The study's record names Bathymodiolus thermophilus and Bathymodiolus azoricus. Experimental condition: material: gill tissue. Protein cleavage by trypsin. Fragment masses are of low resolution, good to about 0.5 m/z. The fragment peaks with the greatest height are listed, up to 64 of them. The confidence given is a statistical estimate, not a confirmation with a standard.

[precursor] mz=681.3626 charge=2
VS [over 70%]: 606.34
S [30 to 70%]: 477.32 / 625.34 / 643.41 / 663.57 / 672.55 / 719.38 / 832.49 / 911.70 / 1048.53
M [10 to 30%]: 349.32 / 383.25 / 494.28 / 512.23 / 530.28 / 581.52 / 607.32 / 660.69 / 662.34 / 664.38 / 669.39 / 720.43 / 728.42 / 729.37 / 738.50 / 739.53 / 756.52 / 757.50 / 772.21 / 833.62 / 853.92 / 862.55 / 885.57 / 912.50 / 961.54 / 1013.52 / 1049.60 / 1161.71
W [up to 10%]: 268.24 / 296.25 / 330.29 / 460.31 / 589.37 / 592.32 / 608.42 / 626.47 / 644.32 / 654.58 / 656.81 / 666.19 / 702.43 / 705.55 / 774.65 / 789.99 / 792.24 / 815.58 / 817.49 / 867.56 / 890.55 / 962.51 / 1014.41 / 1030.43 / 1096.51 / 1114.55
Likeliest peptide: EAISELIEQTTK
Conf.: firm
PTMs: none; Theoretical neutral mass: 1360.7086 Da; Explained intensity: 70%; Neutral mass: 1360.711 Da; Residues whose order the peaks leave open: E1-A2, T11-K12
Explained peaks: 296.25: b3-H2O; 349.32: y3; 383.25: b4-H2O; 460.31: y4-NH3; 477.32: y4; 512.23: b5-H2O; 530.28: b5; 581.52: y10^2+; 606.34: y5; 607.32: y5 13C; 625.34: b6-H2O; 626.47: b6-H2O 13C; 643.41: b6; 644.32: b6 13C; 672.55: p-H2O^2+; 702.43: y6-NH3; 719.38: y6; 720.43: y6 13C; 728.42: a7; 738.50: b7-H2O; 739.53: b7-H2O 13C; 756.52: b7; 757.50: b7 13C; 815.58: y7-NH3; 832.49: y7; 833.62: y7 13C; 867.56: b8-H2O; 885.57: b8; 961.54: y8; 962.51: y8 13C; 1013.52: b9; 1014.41: b9 13C; 1048.53: y9; 1049.60: y9 13C; 1096.51: b10-H2O; 1114.55: b10; 1161.71: y10